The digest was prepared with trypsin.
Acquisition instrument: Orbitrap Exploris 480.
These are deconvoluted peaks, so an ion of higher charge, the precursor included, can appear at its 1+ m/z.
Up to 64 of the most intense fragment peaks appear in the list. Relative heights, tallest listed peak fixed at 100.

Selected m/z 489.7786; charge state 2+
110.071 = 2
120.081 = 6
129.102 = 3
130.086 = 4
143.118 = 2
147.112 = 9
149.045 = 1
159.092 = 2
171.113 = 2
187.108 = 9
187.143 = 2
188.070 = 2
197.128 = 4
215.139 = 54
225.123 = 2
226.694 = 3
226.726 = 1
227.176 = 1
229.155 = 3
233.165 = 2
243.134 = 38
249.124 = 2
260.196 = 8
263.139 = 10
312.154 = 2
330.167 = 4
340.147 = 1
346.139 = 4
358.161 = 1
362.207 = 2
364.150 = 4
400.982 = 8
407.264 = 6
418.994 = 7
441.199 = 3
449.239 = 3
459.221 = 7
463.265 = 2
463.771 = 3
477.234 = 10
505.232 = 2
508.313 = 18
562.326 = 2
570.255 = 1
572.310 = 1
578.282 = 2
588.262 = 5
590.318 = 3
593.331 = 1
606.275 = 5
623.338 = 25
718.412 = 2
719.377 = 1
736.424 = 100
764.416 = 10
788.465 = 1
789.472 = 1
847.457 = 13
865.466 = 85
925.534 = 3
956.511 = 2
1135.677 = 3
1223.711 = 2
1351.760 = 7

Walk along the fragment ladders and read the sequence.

Precursor at m/z 489.7786 and 2+, hence neutral mass 977.543 Da.

y fragments, read from the C-terminus, starting with one water and one proton (19.018):
y1 147.112: +128.094 = K
y2 260.196: +113.084 = L/I
y3 407.264: +147.068 = F
y4 508.313: +101.049 = T
y5 623.338: +115.025 = D
y6 736.424: +113.086 = L/I
y7 865.466: +129.042 = E
MH+ - last y ion: 113.08 = L/I

For the matched peptide, IEIDTFIK, the calculated mass is 977.543 Da. The masses do not tell L from I, so that choice is not read from the ladders.

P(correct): 99%
Fragment assignments: {"736.42": "y6", "865.47": "y7", "215.14": "a2", "243.13": "b2", "623.34": "y5", "508.31": "y4", "847.46": "y7-H2O", "477.23": "int. IDTF", "147.11": "y1", "260.20": "y2", "407.26": "y3", "120.08": "imm F", "330.17": "int. IDT", "130.09": "y1-NH3", "346.14": "int. DTF-H2O", "364.15": "int. DTF", "129.10": "y1-H2O", "718.41": "y6-H2O", "249.12": "int. TF", "312.15": "int. IDT-H2O", "225.12": "b2-H2O", "362.21": "int. TFI", "358.16": "int. EID", "340.15": "int. EID-H2O"}